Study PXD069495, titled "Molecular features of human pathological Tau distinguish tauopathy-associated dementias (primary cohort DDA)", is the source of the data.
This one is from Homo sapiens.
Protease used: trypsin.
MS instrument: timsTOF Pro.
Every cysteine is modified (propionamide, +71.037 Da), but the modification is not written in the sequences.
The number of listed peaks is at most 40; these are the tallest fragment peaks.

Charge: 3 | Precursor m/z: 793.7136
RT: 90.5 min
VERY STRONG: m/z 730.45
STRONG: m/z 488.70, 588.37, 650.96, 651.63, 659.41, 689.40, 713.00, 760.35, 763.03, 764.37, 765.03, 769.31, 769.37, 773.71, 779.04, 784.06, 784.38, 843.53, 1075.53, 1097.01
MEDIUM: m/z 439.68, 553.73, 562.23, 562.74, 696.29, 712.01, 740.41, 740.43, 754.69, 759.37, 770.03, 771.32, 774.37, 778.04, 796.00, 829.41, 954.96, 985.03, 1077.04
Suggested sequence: EQASHLGGAVFSGAGNIAAATGLVK with an iron(III) ion in place of three protons (+52.911 Da) (unlocalised)
Probability: 40%
Neutral mass: 2378.119 Da
Fragment assignments:
| m/z | ion |
|---|---|
| 588.37 | y6 |
| 659.41 | y7 |
| 730.45 | y8 |
| 843.53 | y9 |